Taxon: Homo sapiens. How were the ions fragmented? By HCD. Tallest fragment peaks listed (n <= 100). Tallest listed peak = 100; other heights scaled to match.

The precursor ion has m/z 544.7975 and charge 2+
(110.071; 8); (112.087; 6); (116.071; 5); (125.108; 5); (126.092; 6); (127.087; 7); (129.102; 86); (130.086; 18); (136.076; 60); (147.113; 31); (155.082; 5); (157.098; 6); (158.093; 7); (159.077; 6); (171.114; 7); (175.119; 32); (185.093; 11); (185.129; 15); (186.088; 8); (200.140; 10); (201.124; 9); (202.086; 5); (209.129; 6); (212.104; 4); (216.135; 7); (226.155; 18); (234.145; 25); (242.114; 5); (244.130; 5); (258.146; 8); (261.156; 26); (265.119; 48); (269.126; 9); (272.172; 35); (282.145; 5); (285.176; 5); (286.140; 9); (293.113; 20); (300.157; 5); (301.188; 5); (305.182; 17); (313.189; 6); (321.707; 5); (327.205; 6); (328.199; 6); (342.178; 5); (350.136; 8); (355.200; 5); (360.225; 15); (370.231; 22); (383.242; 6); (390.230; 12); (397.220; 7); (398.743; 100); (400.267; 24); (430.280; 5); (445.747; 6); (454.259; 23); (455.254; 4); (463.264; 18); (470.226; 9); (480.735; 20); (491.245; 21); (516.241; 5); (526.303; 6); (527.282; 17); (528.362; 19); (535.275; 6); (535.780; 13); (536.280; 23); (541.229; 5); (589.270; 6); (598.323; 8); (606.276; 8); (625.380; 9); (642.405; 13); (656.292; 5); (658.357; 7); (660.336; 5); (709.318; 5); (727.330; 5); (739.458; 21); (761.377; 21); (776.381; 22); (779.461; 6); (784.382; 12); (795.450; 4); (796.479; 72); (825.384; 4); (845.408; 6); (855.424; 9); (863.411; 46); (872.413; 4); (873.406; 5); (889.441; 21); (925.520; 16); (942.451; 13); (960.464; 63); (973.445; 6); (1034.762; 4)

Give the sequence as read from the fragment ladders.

The precursor's neutral mass is 1087.580 Da, given m/z 544.7975 and charge 2+.

y fragments, read from the C-terminus, starting with one water and one proton (19.018):
y1 175.119: +156.101 = R
y2 272.172: +97.053 = P
y3 400.267: +128.095 = K
y4 528.362: +128.095 = K
y5 642.405: +114.043 = N
y6 739.458: +97.053 = P
y7 796.479: +57.021 = G
y8 925.520: +129.041 = E
Step from the last y ion to MH+: 163.07 = Y

b ladder (N-terminus first), start = proton (1.007):
b2 293.113: +292.106 = perhaps E + Y (order unknown)
b3 350.136: +57.023 = G

The match is the peptide YEGPNKKPR. Its calculated mass is 1087.577 Da.

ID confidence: near certain
Peak assignments: 398.743: y(7)²⁺, 796.479: y(7), 136.076: Imm-Y, 265.119: a(2), 272.172: y(2), 175.119: y(1), 400.267: y(3), 536.280: precursor-NH3²⁺, 454.259: y(8)-H2O²⁺, 370.231: y(6)²⁺, 739.458: y(6), 293.113: b(2), 528.362: y(4), 463.264: y(8)²⁺, 226.155: int. KP, 925.520: y(8), 642.405: y(5), 390.230: y(7)-NH3²⁺, 269.126: int. GPN, 625.380: y(5)-NH3, 350.136: b(3), 397.220: int. GPNK, 158.093: y(1)-NH3, 127.087: int. GP-CO, 313.189: y(5)-NH3²⁺, 112.087: Imm-R-NH3, 383.242: y(3)-NH3, 155.082: int. GP, 321.707: y(5)²⁺, 212.104: int. PN